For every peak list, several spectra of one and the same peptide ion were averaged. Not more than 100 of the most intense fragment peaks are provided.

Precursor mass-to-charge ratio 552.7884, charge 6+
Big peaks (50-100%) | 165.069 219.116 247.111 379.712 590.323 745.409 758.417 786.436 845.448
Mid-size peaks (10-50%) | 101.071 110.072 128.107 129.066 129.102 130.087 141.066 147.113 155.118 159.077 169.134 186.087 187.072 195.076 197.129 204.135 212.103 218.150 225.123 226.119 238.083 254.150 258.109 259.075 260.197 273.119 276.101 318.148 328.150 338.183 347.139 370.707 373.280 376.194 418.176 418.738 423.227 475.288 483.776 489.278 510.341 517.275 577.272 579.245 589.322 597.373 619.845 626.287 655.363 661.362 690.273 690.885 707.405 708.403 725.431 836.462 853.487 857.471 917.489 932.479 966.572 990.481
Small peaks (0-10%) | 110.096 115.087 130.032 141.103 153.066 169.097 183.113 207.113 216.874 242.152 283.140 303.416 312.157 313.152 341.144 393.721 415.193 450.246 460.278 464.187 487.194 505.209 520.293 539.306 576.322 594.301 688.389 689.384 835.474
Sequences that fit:
* IITHPNFN[Deamidated]GN[Deamidated]TLDNDIMLIKLSSPATLNSR (30%)
* IITHPNFN[Deamidated]GNTLDN[Deamidated]DIMLIKLSSPATLNSR (20%)
* IITHPN[Deamidated]FN[Deamidated]GNTLDNDIMLIKLSSPATLNSR (20%)
Too few site-determining ions to place the modification firmly.
What each peak is, taking the likeliest candidate: 376.19 (y(3) +NSR); 489.28 (y(4) +L); 590.32 (y(5) +T); 661.36 (y(6) +A); 758.42 (y(7) +P); 379.71 (y(7) 2+); 845.45 (y(8) +S); 423.23 (y(8) 2+); 932.48 (y(9) +S); 370.71 (y(7)-H2O 2+); 110.07 (imm. H)

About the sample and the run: In terms of species, the sample is from Escherichia coli. The data were collected using HCD fragmentation.